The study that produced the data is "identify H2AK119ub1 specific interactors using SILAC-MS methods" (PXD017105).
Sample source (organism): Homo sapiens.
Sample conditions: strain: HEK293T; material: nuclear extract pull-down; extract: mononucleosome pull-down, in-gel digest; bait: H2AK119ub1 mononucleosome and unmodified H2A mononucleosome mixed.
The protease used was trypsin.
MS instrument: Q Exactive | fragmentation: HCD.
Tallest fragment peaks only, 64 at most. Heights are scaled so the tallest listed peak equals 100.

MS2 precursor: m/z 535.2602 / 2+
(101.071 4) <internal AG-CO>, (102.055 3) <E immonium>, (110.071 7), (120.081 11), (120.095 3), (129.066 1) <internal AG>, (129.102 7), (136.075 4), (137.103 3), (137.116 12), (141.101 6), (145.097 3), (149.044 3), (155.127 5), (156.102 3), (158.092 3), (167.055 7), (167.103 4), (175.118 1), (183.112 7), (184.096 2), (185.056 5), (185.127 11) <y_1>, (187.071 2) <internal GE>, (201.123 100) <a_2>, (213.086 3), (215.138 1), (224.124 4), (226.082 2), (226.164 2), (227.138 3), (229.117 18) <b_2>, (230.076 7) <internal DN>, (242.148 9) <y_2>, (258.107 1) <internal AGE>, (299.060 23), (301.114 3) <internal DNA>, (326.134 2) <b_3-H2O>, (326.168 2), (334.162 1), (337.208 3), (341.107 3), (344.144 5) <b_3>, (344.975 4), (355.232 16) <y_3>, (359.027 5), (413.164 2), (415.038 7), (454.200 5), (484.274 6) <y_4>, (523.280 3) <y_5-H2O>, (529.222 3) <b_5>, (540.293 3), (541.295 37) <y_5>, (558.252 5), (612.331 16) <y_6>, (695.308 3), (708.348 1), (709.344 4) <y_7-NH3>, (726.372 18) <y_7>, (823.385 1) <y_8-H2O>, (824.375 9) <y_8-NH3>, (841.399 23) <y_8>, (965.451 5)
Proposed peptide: DLDNAGELGR(+10.01)
Confidence: confident, 99%
Precursor error: -1.6 ppm
Intensity explained: 62%
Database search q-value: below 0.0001
Protein: DNA-directed RNA polymerase I subunit RPA1 (POLR1A, O95602)
Precursor neutral mass: 1068.506 Da
Order not fixed by the main ion series: D1-L2